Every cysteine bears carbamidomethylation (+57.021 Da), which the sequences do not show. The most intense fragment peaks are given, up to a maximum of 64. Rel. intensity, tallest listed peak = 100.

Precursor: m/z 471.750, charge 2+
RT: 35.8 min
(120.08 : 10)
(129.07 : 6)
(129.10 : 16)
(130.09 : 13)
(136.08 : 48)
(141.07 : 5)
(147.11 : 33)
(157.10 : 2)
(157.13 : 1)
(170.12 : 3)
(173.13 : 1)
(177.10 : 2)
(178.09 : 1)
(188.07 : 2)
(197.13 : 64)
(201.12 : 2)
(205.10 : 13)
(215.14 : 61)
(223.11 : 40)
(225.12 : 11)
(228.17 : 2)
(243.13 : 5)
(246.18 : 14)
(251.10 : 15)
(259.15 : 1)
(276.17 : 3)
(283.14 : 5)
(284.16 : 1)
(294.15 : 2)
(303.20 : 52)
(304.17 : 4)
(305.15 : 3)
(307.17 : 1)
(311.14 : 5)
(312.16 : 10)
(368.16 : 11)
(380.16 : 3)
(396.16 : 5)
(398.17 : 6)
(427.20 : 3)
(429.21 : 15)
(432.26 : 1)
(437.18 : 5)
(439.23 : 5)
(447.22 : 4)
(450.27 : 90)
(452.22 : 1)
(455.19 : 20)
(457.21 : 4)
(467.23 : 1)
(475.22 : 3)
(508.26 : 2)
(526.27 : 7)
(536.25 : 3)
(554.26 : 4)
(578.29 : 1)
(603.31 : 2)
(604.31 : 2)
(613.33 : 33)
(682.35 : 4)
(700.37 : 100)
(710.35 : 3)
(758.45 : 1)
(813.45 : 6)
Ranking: {"EISYFGVK": 0.50, "ELSYFGVK": 0.50}
Mass alone cannot separate the I and L versions.
Measured neutral mass: 941.485 Da
Annotation for the first candidate: [(700.37, "y_6"), (450.27, "y_4"), (215.14, "a_2"), (303.20, "y_3"), (136.08, "immonium Y"), (223.11, "int SY-CO"), (147.11, "y_1"), (613.33, "y_5"), (455.19, "int SYFG"), (129.10, "y_1-H2O"), (251.10, "int SY"), (246.18, "y_2"), (130.09, "y_1-NH3"), (205.10, "int FG"), (225.12, "b_2-H2O"), (368.16, "int YFG"), (120.08, "immonium F"), (312.16, "b_3-H2O"), (398.17, "int SYF"), (813.45, "y_7"), (311.14, "int YF"), (283.14, "int YF-CO"), (243.13, "b_2"), (682.35, "y_6-H2O"), (304.17, "int FGV"), (380.16, "int SYF-H2O"), (475.22, "b_4-H2O"), (177.10, "int FG-CO"), (228.17, "y_2-H2O"), (201.12, "int IS"), (157.10, "int GV"), (467.23, "int YFGV"), (173.13, "int IS-CO"), (432.26, "y_4-H2O"), (307.17, "y_5 2+")]

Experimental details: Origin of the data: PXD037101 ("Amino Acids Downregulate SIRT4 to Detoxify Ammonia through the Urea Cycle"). Sample: Mus musculus. Conditions of this sample: material: liver; extract: carbamyl-lysine peptide immunoenrichment. The proteins had been digested by trypsin. Setup: Orbitrap Fusion Lumos, HCD.